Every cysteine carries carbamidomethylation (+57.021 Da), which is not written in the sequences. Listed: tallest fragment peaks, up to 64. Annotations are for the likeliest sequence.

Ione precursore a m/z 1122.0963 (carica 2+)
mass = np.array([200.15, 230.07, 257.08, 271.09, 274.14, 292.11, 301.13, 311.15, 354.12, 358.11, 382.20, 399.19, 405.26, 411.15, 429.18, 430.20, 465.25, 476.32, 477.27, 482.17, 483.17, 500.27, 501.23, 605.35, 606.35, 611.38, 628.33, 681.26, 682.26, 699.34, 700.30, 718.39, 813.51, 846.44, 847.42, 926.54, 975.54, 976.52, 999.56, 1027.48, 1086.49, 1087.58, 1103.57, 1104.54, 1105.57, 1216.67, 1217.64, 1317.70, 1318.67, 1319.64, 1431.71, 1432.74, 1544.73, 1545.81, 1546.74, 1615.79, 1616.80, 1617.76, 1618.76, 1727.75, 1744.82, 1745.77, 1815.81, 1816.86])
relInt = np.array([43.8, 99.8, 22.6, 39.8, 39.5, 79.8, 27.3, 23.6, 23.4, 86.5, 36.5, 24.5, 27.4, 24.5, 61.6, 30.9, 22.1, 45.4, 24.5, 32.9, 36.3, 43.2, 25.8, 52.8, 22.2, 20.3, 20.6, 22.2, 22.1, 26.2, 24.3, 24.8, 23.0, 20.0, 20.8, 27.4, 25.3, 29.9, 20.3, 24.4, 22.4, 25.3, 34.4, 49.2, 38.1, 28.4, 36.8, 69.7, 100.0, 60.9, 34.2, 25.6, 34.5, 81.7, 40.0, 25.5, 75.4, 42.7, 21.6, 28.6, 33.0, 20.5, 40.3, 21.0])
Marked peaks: 292.11 (y2), 405.26 (y3), 476.32 (y4), 605.35 (y5), 718.39 (y6), 846.44 (y7), 975.54 (y8), 1103.57 (y9), 1216.67 (y10), 1317.70 (y11), 1544.73 (y13), 1615.79 (y14), 230.07 (b2), 358.11 (b3), 429.18 (b4), 500.27 (b5), 628.33 (b6), 699.34 (b7), 813.51 (b8), 926.54 (b9), 1027.48 (b10), 274.14 (y2-H2O), 1086.49 (y9-NH3), 411.15 (b4-H2O), 482.17 (b5-H2O), 483.17 (b5-NH3), 611.38 (b6-NH3), 681.26 (b7-H2O), 606.35 (y5 isotope)
Best match: TQQAAQANITLQEQIEAIHK(+8.01) - 99%
Chemical formula: C89[13C]6H159N27[15N]2O33
Mass error: -0.7 ppm
Share of listed intensity explained: 47%
Bonds covered: 17 of 19
Taxon: Homo sapiens
Observed mass: 2242.178 Da
Residues whose order the peaks leave open: T1-Q2, H19-K20

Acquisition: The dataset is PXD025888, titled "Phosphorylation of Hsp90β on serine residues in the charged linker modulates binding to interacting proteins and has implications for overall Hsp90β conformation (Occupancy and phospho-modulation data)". Taxon: Homo sapiens. The instrument in this experiment was Orbitrap Fusion. The fragment scans are low resolution (about ±0.5 m/z).